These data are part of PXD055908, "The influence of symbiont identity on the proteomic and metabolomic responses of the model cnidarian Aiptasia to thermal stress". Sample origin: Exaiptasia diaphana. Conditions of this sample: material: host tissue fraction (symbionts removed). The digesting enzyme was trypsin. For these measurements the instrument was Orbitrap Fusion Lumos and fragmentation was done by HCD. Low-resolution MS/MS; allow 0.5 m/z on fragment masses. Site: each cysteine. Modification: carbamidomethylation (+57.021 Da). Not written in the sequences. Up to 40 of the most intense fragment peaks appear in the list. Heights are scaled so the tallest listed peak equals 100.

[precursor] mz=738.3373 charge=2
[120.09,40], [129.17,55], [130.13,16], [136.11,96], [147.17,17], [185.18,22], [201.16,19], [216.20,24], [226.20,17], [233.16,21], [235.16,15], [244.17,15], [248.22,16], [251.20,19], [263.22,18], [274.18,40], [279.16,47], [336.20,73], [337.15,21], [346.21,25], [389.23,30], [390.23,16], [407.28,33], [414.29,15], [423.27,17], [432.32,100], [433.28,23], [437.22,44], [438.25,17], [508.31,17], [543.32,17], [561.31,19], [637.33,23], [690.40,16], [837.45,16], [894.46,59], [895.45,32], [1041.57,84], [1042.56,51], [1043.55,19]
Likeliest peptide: YDGVFGFEEPSTK
Estimated probability: 0.99
Alternatives: none in contention
Modifications: none | Chemical formula: C68H94N14O23 | Intensity explained: 58% | Backbone bonds with an ion: 10 of 12 | Precursor neutral mass: 1474.660 Da | Residues the ladder does not order: Y1-D2, P10-S11
Explained peaks: F immonium at 120.09; y1-H2O at 129.17; y1 at 147.17; y2 at 248.22; a2 at 251.20; b2 at 279.16; b3 at 336.20; a4 at 407.28; y4-H2O at 414.29; y4 at 432.32; y4 iso1 at 433.28; y5-H2O at 543.32; y5 at 561.31; y6 at 690.40; y7 at 837.45; y8 at 894.46; y8 iso1 at 895.45; y9 at 1041.57; y9 iso1 at 1042.56